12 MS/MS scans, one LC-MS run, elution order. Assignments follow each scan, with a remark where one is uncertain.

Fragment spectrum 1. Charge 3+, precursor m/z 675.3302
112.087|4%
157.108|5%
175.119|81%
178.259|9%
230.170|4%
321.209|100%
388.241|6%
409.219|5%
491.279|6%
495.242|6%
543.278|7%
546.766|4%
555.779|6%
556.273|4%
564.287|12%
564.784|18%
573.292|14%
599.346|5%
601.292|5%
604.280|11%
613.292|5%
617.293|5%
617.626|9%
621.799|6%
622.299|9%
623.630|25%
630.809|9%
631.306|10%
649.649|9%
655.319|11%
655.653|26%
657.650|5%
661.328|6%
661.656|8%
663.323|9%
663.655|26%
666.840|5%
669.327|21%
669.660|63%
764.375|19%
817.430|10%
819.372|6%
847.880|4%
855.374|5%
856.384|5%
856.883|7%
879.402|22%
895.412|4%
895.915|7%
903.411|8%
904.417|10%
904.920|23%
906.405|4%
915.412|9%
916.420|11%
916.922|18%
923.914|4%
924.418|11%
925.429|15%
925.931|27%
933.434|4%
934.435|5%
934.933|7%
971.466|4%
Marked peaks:
175.119: y1+
388.241: y3+
817.430: y8+
409.219: y8++
573.292: y11++
630.809: y12++
491.279: b2+
764.375: b5+
879.402: b6+
546.766: b8++
604.280: b9++
925.429: b16++
157.108: y1-H2O+
564.287: y11-H2O++
564.784: y11-NH3++
621.799: y12-H2O++
622.299: y12-NH3++
916.922: b16-NH3++
669.327: prec-H2O+++
669.660: prec-NH3+++
112.087: immonium R-NH3
631.306: y12++ isotope
925.931: b16++ isotope
Candidate: (tmtpro)-GETGDDGRDGVGSEGRR, 0.99
Calculated monoisotopic mass: 2022.9640 Da; From protein: Collagen alpha-3(VI) chain (Col6a3, E9PWQ3); Protein positions: 2288-2304; Order not shown by the fragments: G1-E2, T3-D5, G7-R8, G10-E14, G15-R16

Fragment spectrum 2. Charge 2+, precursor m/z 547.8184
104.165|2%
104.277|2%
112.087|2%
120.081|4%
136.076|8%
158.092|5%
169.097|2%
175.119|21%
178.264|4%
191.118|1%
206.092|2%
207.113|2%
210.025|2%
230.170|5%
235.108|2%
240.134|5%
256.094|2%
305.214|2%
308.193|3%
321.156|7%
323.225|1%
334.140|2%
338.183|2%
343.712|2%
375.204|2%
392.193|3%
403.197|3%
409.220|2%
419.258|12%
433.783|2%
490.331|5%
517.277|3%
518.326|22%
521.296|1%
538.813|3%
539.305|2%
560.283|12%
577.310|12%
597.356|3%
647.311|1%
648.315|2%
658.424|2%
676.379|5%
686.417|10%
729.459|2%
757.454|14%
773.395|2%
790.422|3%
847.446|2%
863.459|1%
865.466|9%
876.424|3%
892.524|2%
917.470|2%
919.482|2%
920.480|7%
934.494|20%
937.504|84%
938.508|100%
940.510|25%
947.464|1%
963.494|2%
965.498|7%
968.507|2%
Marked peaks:
175.119: y1+
338.183: y2+
409.220: y3+
577.310: y5+
676.379: y6+
419.258: b1+
518.326: b2+
686.417: b4+
757.454: b5+
158.092: y1-NH3+
321.156: y2-NH3+
392.193: y3-NH3+
560.283: y5-NH3+
490.331: a2+
658.424: a4+
729.459: a5+
538.813: prec-H2O++
539.305: prec-NH3++
240.134: internal PAA
403.197: internal PAAY
112.087: immonium R-NH3
136.076: immonium Y
305.214: whole tag
Candidate: (tmtpro)-NVPAAYR, 0.99
Calculated monoisotopic mass: 1093.6205 Da; From protein: Cation-dependent mannose-6-phosphate receptor (M6pr, P24668); Protein positions: 251-257; Order not shown by the fragments: P3-A4

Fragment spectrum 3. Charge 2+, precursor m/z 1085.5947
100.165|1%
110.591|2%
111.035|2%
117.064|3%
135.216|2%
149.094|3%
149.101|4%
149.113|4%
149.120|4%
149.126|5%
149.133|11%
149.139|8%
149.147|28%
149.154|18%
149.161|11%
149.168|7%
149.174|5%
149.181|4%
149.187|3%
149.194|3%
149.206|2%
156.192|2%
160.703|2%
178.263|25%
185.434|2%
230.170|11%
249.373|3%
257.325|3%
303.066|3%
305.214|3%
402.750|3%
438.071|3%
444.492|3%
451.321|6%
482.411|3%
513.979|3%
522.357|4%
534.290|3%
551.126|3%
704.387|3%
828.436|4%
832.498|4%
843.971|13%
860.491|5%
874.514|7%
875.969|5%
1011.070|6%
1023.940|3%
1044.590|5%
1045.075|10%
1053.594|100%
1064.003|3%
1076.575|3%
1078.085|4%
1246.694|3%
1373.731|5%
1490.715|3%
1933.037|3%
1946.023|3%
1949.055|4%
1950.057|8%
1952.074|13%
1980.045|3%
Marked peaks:
451.321: y1+
522.357: y2+
875.969: y13++
534.290: b2+
704.387: b4+
860.491: b5+
1044.590: b7+
1373.731: b10+
1246.694: y9-CH4SO+
843.971: y13-CH4SO++
832.498: a5+
1053.594: prec-CH4SO++
1076.575: prec-H2O++
305.214: whole tag
Candidate: (tmtpro)-DNGIRPSSLEQM(ox)AK(tmtpro), 0.90
Calculated monoisotopic mass: 2169.1709 Da; From protein: Trifunctional enzyme subunit beta, mitochondrial (Hadhb, Q99JY0); Protein positions: 279-292; Order not shown by the fragments: G3-I4, P6-S7, S8-E10, Q11-M12

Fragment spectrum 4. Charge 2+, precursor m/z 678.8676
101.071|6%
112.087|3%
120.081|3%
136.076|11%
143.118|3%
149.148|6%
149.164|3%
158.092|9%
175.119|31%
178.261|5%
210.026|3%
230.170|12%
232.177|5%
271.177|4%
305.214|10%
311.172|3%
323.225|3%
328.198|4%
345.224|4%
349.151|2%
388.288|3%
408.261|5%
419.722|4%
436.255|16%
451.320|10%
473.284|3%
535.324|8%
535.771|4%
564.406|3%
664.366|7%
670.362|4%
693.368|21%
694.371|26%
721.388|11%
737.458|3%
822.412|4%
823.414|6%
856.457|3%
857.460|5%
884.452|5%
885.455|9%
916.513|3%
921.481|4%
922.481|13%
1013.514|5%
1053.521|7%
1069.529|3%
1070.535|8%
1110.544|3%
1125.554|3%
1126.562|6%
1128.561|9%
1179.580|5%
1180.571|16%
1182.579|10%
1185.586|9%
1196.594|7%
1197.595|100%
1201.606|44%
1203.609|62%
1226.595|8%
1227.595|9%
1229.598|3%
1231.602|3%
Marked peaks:
175.119: y1+
345.224: y3+
473.284: y4+
693.368: y6+
822.412: y7+
921.481: y8+
436.255: b1+
535.324: b2+
664.366: b3+
721.388: b4+
884.452: b5+
1069.529: b7+
158.092: y1-NH3+
271.177: y2-NH3+
328.198: y3-NH3+
408.261: a1+
856.457: a5+
349.151: internal GYQ
101.071: immonium Q
112.087: immonium R-NH3
136.076: immonium Y
305.214: whole tag
Candidate: (tmtpro)-MVEGYQGLR, 0.99
Calculated monoisotopic mass: 1355.7192 Da; From protein: Plectin (Plec, Q9QXS1); Protein positions: 319-327; Order not shown by the fragments: none

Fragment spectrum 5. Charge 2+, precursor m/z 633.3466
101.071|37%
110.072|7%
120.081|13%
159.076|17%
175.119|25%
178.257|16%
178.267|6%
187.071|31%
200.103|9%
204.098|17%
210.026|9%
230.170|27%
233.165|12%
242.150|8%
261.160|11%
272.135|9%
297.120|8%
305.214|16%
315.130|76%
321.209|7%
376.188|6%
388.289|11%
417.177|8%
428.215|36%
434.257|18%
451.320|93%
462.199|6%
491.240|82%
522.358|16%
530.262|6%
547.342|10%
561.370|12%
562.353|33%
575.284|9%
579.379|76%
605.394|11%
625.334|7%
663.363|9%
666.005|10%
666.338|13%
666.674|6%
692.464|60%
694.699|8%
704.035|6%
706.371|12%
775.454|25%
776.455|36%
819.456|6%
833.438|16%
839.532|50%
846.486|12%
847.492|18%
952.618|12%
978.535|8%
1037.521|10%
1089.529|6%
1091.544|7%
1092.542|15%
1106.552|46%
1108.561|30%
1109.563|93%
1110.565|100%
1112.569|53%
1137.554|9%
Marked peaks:
175.119: y1+
491.240: y4+
434.257: b1+
547.342: b2+
775.454: b4+
846.486: b5+
272.135: y2-NH3+
305.214: whole tag
Candidate: (tmtpro)-EILDAMNR, 0.90
Calculated monoisotopic mass: 1264.6770 Da; Order not shown by the fragments: L3-D4, M6-N7

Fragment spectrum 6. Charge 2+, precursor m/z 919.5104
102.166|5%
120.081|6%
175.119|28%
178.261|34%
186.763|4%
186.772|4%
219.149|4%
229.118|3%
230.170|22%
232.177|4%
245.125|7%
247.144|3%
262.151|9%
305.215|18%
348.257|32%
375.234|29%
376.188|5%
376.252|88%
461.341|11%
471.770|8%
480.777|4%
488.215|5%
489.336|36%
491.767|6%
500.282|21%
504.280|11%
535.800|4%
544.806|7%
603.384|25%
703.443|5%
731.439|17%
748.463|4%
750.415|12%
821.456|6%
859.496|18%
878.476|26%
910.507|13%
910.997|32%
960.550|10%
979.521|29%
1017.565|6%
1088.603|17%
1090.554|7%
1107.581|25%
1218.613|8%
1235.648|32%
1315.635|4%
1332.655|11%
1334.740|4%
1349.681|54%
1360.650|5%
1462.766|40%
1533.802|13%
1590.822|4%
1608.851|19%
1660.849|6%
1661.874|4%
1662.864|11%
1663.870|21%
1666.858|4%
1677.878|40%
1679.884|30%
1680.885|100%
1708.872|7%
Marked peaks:
175.119: y1+
262.151: y2+
375.234: y3+
504.280: y4+
750.415: y6+
821.456: y7+
878.476: y8+
979.521: y9+
1107.581: y10+
1349.681: y12+
1462.766: y13+
376.252: b1+
489.336: b2+
603.384: b3+
731.439: b4+
859.496: b5+
960.550: b6+
1017.565: b7+
1088.603: b8+
1334.740: b10+
245.125: y2-NH3+
1090.554: y10-NH3+
1218.613: y11-NH3+
1332.655: y12-NH3+
348.257: a1+
461.341: a2+
703.443: a4+
910.507: prec-H2O++
910.997: prec-NH3++
219.149: internal FV-CO
229.118: internal VE
247.144: internal FV
376.188: internal FVE
120.081: immonium F
305.215: whole tag
Candidate: (tmtpro)-AINQQTGAFVEISR, 0.99
Calculated monoisotopic mass: 1837.0019 Da; From protein: Far upstream element-binding protein 2 (Khsrp, Q3U0V1); Protein positions: 450-463; Order not shown by the fragments: F9-V10

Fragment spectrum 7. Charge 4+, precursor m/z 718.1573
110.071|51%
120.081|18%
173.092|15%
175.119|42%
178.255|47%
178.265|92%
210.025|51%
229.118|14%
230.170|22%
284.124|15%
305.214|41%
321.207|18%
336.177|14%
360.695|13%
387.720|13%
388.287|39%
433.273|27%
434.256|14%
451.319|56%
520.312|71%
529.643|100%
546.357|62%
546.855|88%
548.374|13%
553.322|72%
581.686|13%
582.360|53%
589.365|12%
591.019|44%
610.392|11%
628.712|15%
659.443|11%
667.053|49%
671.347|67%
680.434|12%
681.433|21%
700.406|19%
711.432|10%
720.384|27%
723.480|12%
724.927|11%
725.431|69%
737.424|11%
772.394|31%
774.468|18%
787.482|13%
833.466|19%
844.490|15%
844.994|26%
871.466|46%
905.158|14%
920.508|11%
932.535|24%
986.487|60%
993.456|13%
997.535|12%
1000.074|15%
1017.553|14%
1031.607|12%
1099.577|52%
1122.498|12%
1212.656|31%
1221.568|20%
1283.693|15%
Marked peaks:
175.119: y1+
671.347: y6+
336.177: y6++
772.394: y7+
871.466: y8+
986.487: y9+
1099.577: y10+
1212.656: y11+
1283.693: y12+
433.273: b1+
546.357: b2+
659.443: b3+
774.468: b4+
1017.553: b6+
725.431: b7++
529.643: b8+++
553.322: b9+++
591.019: b10+++
628.712: b11+++
1000.074: b12++
667.053: b12+++
229.118: internal ID
110.071: immonium H
305.214: whole tag
Candidate: (tmtpro)-QIIDQDK(tmtpro)HALLDVTPNAVDR, 0.99
Calculated monoisotopic mass: 2868.5955 Da; From protein: Tight junction protein 1 (Tjp1, P39447); Protein positions: 696-715; Order not shown by the fragments: Q5-D6, P15-D19

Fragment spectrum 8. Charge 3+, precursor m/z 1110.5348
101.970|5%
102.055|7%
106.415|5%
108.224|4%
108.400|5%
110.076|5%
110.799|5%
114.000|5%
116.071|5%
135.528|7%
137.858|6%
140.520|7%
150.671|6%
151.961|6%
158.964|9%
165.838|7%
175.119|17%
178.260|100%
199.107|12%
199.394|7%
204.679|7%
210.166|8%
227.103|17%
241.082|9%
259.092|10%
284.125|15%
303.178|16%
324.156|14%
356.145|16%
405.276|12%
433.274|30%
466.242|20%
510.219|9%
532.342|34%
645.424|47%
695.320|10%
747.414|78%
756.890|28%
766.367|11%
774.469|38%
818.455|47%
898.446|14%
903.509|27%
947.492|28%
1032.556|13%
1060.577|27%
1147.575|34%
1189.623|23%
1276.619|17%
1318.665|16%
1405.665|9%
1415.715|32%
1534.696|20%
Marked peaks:
175.119: y1+
303.178: y3+
466.242: y4+
747.414: y7+
818.455: y8+
947.492: y9+
1060.577: y10+
1189.623: y11+
1318.665: y12+
1415.715: y13+
756.890: y14++
898.446: y17++
433.274: b1+
532.342: b2+
645.424: b3+
774.469: b4+
903.509: b5+
1032.556: b6+
1147.575: b7+
1276.619: b8+
1405.665: b9+
1534.696: b10+
405.276: a1+
199.107: internal EP-CO
227.103: internal EP
241.082: internal EE-H2O
259.092: internal EE
284.125: internal PEG
324.156: internal PPE
356.145: internal EEP
695.320: internal PPEELE
102.055: immonium E
Candidate: (tmtpro)-QVLEEEDEEEPEGPPEELEAPALYGAR, 0.99
Calculated monoisotopic mass: 3328.5795 Da; From protein: Ubiquinol-cytochrome c reductase complex assembly factor 4 (Uqcc4, Q6RUT7); Protein positions: 109-135; Order not shown by the fragments: P11-G13, P21-L23, G25-A26

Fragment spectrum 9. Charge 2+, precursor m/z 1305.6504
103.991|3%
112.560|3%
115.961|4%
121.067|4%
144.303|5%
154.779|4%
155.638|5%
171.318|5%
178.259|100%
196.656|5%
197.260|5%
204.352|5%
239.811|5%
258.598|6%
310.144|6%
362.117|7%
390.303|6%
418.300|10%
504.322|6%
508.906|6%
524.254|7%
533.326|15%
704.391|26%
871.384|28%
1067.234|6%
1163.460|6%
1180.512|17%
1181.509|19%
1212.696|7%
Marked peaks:
871.384: y6+
1180.512: y9+
418.300: b1+
533.326: b2+
704.391: b4+
390.303: a1+
1181.509: y9+ isotope
Candidate: (tmtpro)-LDGNPLTQSSLPPDMYEC(cam)LR, 0.90
Calculated monoisotopic mass: 2609.2790 Da; From protein: Lumican (Lum, P51885); Protein positions: 311-330; Order not shown by the fragments: G3-N4, P5-L11, P12-D14, M15-R20

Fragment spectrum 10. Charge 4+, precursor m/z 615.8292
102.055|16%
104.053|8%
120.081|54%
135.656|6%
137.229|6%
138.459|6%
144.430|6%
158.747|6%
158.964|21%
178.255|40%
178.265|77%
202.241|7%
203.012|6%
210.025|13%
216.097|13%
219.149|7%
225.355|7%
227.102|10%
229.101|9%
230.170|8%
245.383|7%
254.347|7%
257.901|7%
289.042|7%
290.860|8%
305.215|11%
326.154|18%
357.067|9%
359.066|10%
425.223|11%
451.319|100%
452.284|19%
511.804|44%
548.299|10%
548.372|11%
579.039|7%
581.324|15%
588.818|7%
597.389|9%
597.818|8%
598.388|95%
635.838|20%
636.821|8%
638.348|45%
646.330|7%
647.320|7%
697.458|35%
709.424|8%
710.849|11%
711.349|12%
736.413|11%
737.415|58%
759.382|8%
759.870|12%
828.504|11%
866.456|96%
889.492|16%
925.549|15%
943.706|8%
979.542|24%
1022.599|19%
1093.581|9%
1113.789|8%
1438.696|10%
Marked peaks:
451.319: y1+
598.388: y2+
697.458: y3+
828.504: y4+
925.549: y5+
1022.599: y6+
511.804: y6++
452.284: b1+
581.324: b2+
638.348: b3+
737.415: b4+
866.456: b5+
979.542: b6+
1093.581: b7+
1438.696: b10+
709.424: a4+
216.097: internal NT
227.102: internal EP
229.101: internal PM
326.154: internal PPM
425.223: internal PPMV
102.055: immonium E
104.053: immonium M
120.081: immonium F
305.215: whole tag
Candidate: (tmtpro)-FEGVELNTDEPPMVFK(tmtpro), 0.99
Calculated monoisotopic mass: 2459.2903 Da; From protein: Ubiquitin carboxyl-terminal hydrolase 14 (Usp14, Q9JMA1); Protein positions: 15-30; Order not shown by the fragments: T8-E10

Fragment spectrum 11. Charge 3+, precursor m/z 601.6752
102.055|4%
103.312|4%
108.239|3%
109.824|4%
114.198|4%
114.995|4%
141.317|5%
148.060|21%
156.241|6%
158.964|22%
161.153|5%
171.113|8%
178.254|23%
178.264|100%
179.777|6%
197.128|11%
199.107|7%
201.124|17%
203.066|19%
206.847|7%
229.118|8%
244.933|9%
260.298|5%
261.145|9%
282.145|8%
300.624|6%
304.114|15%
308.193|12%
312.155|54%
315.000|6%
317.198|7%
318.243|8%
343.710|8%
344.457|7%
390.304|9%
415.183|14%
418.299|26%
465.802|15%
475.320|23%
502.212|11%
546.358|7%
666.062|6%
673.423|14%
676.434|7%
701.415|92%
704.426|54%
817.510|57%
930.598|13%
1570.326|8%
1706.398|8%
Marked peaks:
148.060: y1+
261.145: y2+
546.358: b2+
704.426: b4+
817.510: b5+
930.598: b6+
676.434: a4+
102.055: immonium E
Candidate: (tmtpro)-QLSALIATEPVDIE, 0.75; alternatively (tmtpro)-LQSALIATEPVDIE, 0.15
The peaks leave doubt about the order of one residue pair.

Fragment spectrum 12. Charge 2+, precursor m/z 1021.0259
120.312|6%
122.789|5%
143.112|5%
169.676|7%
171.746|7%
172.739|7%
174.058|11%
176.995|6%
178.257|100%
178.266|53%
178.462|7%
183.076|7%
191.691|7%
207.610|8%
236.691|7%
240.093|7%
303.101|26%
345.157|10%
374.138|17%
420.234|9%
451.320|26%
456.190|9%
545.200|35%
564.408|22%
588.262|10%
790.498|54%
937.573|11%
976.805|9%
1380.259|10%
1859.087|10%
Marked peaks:
451.320: y1+
564.408: y2+
790.498: y4+
937.573: y5+
174.058: b1+
303.101: b2+
374.138: b3+
545.200: b5+
Candidate: (ac)-MEANGFGLQNFPELK(tmtpro), 0.99
Calculated monoisotopic mass: 2040.0311 Da; From protein: Uroporphyrinogen decarboxylase (Urod, P70697); Protein positions: 1-15; Order not shown by the fragments: N4-G5, F6-N10, P12-E13

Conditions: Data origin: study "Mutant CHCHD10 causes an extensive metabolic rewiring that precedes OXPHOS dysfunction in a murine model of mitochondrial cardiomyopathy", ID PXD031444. The analysed material came from Mus musculus. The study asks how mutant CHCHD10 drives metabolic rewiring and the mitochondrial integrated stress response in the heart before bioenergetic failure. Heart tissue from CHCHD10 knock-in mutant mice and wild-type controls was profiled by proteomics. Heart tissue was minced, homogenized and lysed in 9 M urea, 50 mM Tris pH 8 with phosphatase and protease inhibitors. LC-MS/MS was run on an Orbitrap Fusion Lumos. Proteins were digested with trypsin. The instrument in this experiment was Orbitrap Fusion Lumos; ions were fragmented by HCD.